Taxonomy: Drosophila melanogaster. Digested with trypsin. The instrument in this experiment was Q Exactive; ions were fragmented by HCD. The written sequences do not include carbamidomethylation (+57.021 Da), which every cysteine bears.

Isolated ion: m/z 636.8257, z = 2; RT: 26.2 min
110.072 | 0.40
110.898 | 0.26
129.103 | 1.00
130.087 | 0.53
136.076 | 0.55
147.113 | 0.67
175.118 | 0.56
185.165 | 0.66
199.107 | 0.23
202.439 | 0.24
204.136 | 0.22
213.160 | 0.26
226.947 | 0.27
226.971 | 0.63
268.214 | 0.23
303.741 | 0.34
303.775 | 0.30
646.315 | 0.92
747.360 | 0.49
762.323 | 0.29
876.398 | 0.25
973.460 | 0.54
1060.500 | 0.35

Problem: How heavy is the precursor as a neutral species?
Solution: 1271.637 Da, obtained as 2 × (m/z − 1.00728).

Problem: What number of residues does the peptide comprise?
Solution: 12 residues in total.

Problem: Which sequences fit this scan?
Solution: LVSPETPSETGR - high

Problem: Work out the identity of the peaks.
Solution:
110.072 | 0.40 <?>
110.898 | 0.26 <?>
129.103 | 1.00 <?>
130.087 | 0.53 <?>
136.076 | 0.55 <?>
147.113 | 0.67 <?>
175.118 | 0.56 <y1+>
185.165 | 0.66 <a2+>
199.107 | 0.23 <?>
202.439 | 0.24 <?>
204.136 | 0.22 <?>
213.160 | 0.26 <b2+>
226.947 | 0.27 <?>
226.971 | 0.63 <?>
268.214 | 0.23 <?>
303.741 | 0.34 <?>
303.775 | 0.30 <?>
646.315 | 0.92 <y6+>
747.360 | 0.49 <y7+>
762.323 | 0.29 <?>
876.398 | 0.25 <y8+>
973.460 | 0.54 <y9+>
1060.500 | 0.35 <y10+>